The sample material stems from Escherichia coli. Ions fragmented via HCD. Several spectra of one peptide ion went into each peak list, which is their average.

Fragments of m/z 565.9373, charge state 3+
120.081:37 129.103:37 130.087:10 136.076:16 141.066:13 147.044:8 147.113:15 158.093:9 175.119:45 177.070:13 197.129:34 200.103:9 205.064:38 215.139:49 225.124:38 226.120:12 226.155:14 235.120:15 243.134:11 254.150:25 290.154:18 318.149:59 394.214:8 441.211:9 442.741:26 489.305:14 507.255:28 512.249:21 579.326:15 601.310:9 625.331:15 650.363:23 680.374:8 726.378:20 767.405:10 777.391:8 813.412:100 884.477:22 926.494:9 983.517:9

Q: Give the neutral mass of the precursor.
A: The calculation (m/z − 1.00728) × 3 returns 1694.790 Da.

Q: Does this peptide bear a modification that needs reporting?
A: Yes, this peptide carries dioxidation on Y4.

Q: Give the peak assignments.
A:
215.139	a2
175.119	y1
225.124	b2-H2O
442.741	y8^2
650.363	y6
884.477	y8
136.076	imm. Y
579.326	y5
243.134	b2
158.093	y1-NH3
394.214	y7^2

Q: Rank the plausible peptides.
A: ELGY[Dioxidation]TSEPHAAVAYR
Confidence in the match: 99%
Close rivals: none in contention

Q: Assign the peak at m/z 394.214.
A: The ion y7^2 gives the peak at m/z 394.214; it corresponds to the last 7 residues (HAAVAYR), charge 2+.